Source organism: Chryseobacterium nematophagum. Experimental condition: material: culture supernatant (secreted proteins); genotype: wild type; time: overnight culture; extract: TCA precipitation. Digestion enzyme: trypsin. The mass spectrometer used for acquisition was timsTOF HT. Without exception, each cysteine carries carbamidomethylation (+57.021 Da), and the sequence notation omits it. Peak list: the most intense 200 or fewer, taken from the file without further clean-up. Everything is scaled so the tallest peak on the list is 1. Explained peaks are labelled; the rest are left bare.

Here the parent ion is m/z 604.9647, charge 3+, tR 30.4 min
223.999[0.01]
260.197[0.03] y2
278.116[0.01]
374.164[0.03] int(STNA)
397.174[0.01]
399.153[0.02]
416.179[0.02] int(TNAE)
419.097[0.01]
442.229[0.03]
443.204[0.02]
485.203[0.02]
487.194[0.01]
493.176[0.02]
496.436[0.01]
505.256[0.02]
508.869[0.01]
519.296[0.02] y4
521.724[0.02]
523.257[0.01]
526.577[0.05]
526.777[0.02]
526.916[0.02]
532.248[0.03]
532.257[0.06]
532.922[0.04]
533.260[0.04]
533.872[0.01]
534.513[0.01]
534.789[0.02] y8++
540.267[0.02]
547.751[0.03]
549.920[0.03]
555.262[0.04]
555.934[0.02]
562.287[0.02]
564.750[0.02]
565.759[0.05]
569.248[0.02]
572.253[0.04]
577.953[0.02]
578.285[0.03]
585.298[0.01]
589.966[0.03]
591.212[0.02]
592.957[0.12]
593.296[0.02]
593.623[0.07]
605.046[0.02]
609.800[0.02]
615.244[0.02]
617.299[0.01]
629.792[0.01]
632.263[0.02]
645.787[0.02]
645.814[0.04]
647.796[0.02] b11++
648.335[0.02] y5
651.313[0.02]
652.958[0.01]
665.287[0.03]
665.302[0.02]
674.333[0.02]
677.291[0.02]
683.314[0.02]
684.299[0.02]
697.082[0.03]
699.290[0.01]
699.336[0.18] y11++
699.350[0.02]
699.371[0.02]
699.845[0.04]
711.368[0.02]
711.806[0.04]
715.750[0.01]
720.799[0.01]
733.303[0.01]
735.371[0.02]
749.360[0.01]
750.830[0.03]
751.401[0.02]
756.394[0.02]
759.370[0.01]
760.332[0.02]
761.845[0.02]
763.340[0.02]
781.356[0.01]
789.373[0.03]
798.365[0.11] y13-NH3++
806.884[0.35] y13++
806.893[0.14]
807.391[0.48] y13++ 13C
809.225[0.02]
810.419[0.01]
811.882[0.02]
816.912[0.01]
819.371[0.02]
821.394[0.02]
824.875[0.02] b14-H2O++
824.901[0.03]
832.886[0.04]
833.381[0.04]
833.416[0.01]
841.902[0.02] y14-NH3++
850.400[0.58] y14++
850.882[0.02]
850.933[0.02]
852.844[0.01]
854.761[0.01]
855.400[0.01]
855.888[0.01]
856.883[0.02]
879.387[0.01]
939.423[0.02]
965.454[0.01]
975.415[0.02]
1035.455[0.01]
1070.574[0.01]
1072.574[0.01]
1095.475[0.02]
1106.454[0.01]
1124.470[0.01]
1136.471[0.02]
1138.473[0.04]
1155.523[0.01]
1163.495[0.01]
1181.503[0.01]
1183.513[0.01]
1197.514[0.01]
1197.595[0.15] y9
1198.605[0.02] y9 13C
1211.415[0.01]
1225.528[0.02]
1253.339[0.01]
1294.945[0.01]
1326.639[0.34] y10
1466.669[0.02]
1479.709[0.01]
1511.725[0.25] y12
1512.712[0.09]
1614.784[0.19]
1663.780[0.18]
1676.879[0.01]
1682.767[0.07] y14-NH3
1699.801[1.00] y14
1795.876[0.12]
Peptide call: ISTNAEERYTEMQLK
Match probability: 99%
Could also be: none
Modified residues: none
Elemental formula: C76H125N21O28S
Monoisotopic mass: 1811.8724 Da
Mass error: -0.1 ppm
Backbone bonds with an ion: 10 of 14
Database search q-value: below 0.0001
Neutral mass: 1811.872 Da
Order not shown by the fragments: R8-T10, M12-Q13, L14-K15